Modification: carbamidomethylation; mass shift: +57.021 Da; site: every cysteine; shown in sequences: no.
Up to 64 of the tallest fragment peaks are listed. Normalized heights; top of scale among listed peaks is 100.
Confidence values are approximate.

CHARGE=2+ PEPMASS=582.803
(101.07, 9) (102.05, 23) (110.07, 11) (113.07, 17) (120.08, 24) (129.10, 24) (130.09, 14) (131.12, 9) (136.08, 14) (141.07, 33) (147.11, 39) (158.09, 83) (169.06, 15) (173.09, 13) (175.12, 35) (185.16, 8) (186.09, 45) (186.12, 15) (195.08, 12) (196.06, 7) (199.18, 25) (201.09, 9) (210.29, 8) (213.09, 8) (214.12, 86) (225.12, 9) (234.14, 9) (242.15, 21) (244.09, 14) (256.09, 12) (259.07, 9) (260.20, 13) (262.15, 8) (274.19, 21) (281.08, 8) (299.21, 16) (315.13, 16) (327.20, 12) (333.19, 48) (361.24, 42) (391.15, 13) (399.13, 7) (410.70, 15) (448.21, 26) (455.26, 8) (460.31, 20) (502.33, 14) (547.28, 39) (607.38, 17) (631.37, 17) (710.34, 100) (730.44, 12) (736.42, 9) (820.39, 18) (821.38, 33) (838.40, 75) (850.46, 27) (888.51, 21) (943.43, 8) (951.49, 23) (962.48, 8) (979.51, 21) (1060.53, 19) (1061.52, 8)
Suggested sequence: GGVIQYVDASR
Match probability: 99%
Elemental formula: C50H81N15O17 | Explained intensity: 49% | Bonds covered: 8 of 10 | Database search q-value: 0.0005 | Observed mass: 1163.591 Da | Residues the ladder does not order: G1-V3
Peak annotations: 101.07 -> Imm-Q, 136.08 -> Imm-Y, 158.09 -> y1-NH3, 175.12 -> y1, 186.12 -> a3, 214.12 -> b3, 242.15 -> int IQ, 262.15 -> y2, 299.21 -> a4, 327.20 -> b4, 333.19 -> y3, 410.70 -> y7-H2O^2, 448.21 -> y4, 455.26 -> b5, 547.28 -> y5, 710.34 -> y6, 820.39 -> y7-H2O, 821.38 -> y7-NH3, 838.40 -> y7, 951.49 -> y8

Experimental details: Proteins were proteolysed with trypsin. The mass spectrometer used for acquisition was Q Exactive HF-X.